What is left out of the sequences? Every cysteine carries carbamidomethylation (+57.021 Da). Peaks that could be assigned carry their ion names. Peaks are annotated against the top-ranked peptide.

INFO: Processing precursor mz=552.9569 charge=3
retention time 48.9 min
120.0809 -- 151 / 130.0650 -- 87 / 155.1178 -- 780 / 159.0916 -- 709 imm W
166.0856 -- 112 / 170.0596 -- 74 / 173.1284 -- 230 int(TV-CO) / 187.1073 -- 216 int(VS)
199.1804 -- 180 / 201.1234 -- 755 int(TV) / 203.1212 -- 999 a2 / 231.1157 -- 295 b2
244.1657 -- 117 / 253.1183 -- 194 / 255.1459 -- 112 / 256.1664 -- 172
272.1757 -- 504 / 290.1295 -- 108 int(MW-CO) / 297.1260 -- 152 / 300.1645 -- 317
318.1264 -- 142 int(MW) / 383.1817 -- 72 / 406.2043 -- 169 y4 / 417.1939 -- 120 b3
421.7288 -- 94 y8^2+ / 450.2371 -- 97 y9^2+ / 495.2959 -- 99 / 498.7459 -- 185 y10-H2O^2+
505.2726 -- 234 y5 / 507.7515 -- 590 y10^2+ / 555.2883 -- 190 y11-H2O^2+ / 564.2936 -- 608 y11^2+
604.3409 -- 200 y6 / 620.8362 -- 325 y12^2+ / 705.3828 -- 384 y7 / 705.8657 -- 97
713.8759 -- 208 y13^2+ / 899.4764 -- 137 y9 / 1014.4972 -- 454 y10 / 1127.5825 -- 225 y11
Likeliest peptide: VMWLIN[Deamidated]GHTVVSGSR
Chance of being right: 99%
Not ruled out: none close
Mods: deamidation on N6
Elemental formula: C73H117N21O21S
Backbone bonds with an ion: 10 of 14
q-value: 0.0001
Protein: Titin (PSYICH_LOCUS13344, A0A9P0D1M7)
Neutral mass: 1655.849 Da

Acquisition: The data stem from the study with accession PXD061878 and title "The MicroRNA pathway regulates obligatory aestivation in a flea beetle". The origin of the sample is Psylliodes chrysocephalus. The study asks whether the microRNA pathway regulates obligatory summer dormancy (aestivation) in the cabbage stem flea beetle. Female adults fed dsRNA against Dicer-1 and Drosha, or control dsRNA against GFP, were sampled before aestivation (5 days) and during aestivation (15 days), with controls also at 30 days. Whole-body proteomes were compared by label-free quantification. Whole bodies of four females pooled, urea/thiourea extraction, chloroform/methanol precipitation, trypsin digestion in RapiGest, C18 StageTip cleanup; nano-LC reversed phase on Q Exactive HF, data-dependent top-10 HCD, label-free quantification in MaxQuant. Recorded for this sample: material: whole body, adult females (pool of 4). The proteins had been digested by trypsin. For these spectra the fragmentation method was HCD.